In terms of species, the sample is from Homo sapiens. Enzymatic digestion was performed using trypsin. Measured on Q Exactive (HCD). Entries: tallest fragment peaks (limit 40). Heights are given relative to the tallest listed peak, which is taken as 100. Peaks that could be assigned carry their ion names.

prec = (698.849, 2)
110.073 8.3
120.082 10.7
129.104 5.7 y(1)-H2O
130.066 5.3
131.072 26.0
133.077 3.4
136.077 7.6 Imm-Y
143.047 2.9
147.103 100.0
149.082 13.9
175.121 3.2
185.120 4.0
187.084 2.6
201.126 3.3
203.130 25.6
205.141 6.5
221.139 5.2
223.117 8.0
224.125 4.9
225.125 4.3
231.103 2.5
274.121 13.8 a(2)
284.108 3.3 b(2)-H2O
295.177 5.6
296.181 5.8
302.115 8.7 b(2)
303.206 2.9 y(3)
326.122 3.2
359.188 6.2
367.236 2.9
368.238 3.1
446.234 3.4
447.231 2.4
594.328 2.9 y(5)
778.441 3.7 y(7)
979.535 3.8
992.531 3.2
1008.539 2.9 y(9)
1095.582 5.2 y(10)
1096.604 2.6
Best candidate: DWSTEALYQVGK
ID confidence: likely
Precursor neutral mass: 1395.683 Da